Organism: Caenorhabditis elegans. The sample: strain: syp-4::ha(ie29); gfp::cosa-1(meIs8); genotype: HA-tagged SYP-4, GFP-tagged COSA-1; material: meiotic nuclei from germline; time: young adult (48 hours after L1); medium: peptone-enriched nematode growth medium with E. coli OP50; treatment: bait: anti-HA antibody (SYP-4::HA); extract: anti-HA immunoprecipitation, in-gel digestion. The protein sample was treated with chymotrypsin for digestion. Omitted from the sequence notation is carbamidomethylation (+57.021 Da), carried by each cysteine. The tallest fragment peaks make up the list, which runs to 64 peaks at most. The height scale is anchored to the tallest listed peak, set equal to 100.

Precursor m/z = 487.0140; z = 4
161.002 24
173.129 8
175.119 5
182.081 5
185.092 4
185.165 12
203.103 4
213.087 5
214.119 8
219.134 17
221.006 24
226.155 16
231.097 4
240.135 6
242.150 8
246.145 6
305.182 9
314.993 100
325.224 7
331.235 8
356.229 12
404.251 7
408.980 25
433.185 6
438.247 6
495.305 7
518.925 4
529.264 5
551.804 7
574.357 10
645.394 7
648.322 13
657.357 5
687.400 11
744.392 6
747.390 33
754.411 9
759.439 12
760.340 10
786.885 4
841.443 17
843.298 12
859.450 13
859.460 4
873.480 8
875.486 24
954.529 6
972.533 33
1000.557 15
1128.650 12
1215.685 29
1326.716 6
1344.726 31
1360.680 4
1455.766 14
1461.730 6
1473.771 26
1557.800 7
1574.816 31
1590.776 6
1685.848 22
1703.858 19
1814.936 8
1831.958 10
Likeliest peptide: LKETEESKARVEREQL [99%]
Modified residues: none
Chemical formula: C81H141N25O30
Calculated mass: 1944.0276 Da
Bonds covered: 8 of 15
Precursor neutral mass: 1944.027 Da
Interpreted peaks:
- y_2-H2O, 242.150
- y_8, 1000.557
- y_9, 1128.650
- y_10, 1215.685
- y_11-H2O, 1326.716
- y_11, 1344.726
- y_12-H2O, 1455.766
- y_12, 1473.771
- y_13-NH3, 1557.800
- y_13, 1574.816
- y_14, 1703.858
- y_15-NH3, 1814.936
- y_15, 1831.958